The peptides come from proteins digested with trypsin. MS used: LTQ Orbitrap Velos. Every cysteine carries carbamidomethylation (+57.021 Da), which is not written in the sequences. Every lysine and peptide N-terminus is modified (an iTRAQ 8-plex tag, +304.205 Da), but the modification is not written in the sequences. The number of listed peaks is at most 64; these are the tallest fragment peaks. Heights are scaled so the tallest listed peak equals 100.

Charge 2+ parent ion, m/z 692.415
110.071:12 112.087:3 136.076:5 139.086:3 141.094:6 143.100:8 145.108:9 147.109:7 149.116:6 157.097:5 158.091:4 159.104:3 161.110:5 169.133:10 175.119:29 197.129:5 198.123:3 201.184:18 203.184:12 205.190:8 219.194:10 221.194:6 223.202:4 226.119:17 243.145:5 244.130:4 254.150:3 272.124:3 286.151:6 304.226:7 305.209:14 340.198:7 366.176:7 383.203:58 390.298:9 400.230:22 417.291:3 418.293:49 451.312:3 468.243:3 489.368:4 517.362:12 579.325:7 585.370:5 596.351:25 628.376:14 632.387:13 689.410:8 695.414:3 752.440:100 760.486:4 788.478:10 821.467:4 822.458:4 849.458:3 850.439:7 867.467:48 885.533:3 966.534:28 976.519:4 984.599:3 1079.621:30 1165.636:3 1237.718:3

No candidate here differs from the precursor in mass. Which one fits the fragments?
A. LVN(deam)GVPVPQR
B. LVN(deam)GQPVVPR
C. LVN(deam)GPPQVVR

Selected: A, LVN(deam)GVPVPQR.

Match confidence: 0.99
Assignments: immonium R-NH3 112.09 | GV internal 157.10 | y1-NH3+ 158.09 | VP-CO internal 169.13 | y1+ 175.12 | VP internal 197.13 | PQ-CO internal 198.12 | PQ internal 226.12 | GVP internal 254.15 | VN(deam)G internal 272.12 | y2-NH3+ 286.15 | whole tag 305.21 | y3-NH3+ 383.20 | a1+ 390.30 | y3+ 400.23 | b1+ 418.29 | a2+ 489.37 | b2+ 517.36 | y5-NH3+ 579.33 | y5+ 596.35 | b3+ 632.39 | b4+ 689.41 | y6+ 695.41 | y7+ 752.44 | a5+ 760.49 | b5+ 788.48 | y8-NH3+ 850.44 | y8+ 867.47 | b6+ 885.53 | y9+ 966.53 | b7+ 984.60